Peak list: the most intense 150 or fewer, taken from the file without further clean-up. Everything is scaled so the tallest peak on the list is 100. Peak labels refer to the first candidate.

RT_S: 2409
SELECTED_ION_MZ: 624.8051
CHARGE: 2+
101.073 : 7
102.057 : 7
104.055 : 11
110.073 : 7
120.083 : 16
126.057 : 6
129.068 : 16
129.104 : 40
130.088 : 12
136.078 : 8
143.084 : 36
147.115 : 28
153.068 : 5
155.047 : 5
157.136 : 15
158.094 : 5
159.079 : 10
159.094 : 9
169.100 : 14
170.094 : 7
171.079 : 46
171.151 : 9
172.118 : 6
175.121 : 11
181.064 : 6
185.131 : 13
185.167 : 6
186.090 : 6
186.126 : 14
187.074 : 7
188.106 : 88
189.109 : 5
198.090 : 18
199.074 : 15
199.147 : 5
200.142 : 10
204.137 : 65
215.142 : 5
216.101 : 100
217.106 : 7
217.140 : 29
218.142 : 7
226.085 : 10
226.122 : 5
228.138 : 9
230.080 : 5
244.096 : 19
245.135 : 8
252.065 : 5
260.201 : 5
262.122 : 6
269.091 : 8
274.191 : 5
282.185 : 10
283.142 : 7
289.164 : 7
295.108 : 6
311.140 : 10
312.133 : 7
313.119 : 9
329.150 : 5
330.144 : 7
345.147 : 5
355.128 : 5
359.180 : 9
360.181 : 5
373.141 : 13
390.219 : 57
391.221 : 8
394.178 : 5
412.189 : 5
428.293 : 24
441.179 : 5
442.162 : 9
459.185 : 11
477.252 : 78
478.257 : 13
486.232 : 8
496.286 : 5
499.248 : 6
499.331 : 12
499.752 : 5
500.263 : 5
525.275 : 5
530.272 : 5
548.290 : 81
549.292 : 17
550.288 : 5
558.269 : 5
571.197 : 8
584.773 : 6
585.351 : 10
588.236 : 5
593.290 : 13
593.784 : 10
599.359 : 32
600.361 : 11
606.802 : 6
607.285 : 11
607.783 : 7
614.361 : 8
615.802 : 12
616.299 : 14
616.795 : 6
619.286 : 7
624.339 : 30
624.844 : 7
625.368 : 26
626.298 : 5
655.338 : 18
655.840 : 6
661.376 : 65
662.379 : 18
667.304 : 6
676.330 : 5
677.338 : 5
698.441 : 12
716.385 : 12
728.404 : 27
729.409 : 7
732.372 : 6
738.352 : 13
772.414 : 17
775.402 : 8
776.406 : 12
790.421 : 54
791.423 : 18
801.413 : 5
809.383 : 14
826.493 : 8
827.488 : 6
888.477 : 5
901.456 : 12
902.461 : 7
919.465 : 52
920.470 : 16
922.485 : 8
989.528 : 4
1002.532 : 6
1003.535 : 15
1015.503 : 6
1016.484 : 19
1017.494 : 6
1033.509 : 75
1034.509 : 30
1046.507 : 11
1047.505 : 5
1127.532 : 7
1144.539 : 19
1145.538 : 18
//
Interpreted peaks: 147.115 (y1 +K), 204.137 (y2 +G), 390.219 (y3 +W), 477.252 (y4 +S), 548.290 (y5 +A), 661.376 (y6 +L), 790.421 (y7 +E), 919.465 (y8 +E), 1033.509 (y9 +N), 216.101 (b2 +NT), 330.144 (b3 +N), 459.185 (b4 +E), 588.236 (b5 +E), 129.104 (y1-H2O), 130.088 (y1-NH3), 186.126 (y2-H2O), 772.414 (y7-H2O), 901.456 (y8-H2O), 1015.503 (y9-H2O), 1016.484 (y9-NH3), 198.090 (b2-H2O), 199.074 (b2-NH3), 312.133 (b3-H2O), 313.119 (b3-NH3), 441.179 (b4-H2O), 442.162 (b4-NH3), 188.106 (a2), 615.802 (precursor-H2O++), 157.136 (internal LA-CO), 159.079 (internal AS), 185.131 (internal LA), 226.085 (internal NE-H2O), 244.096 (internal NE), 345.147 (internal TNE), 355.128 (internal NEE-H2O), 373.141 (internal NEE), 102.057 (immonium E), 159.094 (immonium W), 189.109 (a2 M+1), 217.106 (b2 M+1), 391.221 (y3 M+1), 478.257 (y4 M+1), 549.292 (y5 M+1), 616.299 (precursor-H2O++ M+1), 662.379 (y6 M+1), 791.423 (y7 M+1), 902.461 (y8-H2O M+1), 920.470 (y8 M+1), 1017.494 (y9-NH3 M+1), 1034.509 (y9 M+1)
Rank 1: NTNEELASWGK [high]
Elemental formula: C53H81N15O20 | Calculated mass: 1247.5782 Da | Backbone bonds with an ion: 9 of 10 | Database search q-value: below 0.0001 | Protein: DUF1836 domain-containing protein (CKN69_08585, A0A2R7ZZ45) | Precursor neutral mass: 1247.596 Da | Stretches of unproven order: N1-T2

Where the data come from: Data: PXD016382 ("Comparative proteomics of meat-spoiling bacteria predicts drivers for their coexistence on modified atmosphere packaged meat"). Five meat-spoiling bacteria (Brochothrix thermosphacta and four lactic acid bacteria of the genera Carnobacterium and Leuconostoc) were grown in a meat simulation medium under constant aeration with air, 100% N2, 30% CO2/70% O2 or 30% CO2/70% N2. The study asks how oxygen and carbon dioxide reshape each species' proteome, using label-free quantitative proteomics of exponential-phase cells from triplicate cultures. Sample details: material: bacterial cells; medium: meat simulation medium; time: exponential growth phase. The proteins underwent trypsin digestion. For these measurements the instrument was Q Exactive HF-X and fragmentation was done by HCD.